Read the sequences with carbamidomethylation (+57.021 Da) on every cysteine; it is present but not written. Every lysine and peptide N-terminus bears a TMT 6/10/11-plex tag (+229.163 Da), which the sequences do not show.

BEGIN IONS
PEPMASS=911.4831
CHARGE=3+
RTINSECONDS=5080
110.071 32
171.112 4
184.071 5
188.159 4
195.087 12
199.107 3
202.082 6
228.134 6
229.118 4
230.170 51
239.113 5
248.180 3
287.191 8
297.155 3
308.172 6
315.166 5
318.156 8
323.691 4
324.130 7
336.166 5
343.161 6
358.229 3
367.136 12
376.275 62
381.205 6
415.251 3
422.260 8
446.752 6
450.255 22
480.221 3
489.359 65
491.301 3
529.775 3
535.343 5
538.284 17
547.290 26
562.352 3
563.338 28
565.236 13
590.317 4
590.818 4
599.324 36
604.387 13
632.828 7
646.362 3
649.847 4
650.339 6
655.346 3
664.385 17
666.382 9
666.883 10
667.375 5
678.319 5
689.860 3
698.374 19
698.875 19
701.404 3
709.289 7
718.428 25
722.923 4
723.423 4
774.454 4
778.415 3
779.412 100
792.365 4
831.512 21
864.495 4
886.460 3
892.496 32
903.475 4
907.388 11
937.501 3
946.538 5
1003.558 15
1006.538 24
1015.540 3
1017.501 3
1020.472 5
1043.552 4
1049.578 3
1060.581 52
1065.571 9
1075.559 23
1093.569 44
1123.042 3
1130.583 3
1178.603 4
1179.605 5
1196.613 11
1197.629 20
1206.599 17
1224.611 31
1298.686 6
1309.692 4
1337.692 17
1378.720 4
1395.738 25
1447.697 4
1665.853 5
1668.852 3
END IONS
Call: GYLTDLNSMIPTHGGDINDIK (secure, 99%)
Modified residues: only the fixed ones | Formula: C114[13C]8H196N28[15N]2O38S | Theoretical neutral mass: 2731.4257 Da | Precursor error: +0.7 ppm | Matched intensity: 81% | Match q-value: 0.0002
Fragment ions:
Imm-H	110.071
internal-PT-CO	171.112
internal-NS-H2O	184.071
internal-HG	195.087
internal-PT	199.107
internal-NS	202.082
internal-LN	228.134
internal-DL	229.118
cleaved tag	230.170
internal-TH	239.113
b1	287.191
internal-LNS-H2O	297.155
internal-LNS	315.166
internal-PTH-H2O	318.156
internal-PTH	336.166
internal-DLN	343.161
internal-HGGD	367.136
y1	376.275
a2	422.260
b2	450.255
y2	489.359
a3	535.343
b3	563.338
internal-PTHGGD	565.236
y9-H2O²⁺	590.317
y9-H2O²⁺ iso1	590.818
y9²⁺	599.324
y3	604.387
y10²⁺	649.847
b4	664.385
y11-NH3²⁺	689.860
y11²⁺	698.374
y11²⁺ iso1	698.875
y4-NH3	701.404
y4	718.428
b5	779.412
y5	831.512
a6	864.495
b6	892.496
y6	946.538
y7	1003.558
b7	1006.538
y8-NH3	1043.552
y8	1060.581
a8	1065.571
b8-H2O	1075.559
b8	1093.569
a9	1196.613
y9	1197.629
b9-H2O	1206.599
b9	1224.611
y10	1298.686
a10	1309.692
b10	1337.692
y11-NH3	1378.720
y11	1395.738

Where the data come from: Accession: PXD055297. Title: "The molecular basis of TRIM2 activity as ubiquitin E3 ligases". Species in the dataset: Homo sapiens and Mus musculus. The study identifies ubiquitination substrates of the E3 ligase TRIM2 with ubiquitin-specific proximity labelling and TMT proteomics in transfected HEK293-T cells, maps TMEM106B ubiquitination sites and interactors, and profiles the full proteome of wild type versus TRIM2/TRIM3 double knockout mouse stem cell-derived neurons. Sample details: method: TMT isobaric labelling, high pH reversed-phase fractionation, nanoLC-MS/MS DDA; fraction: fraction 3. Cleaved with trypsin. How were the ions fragmented? By HCD.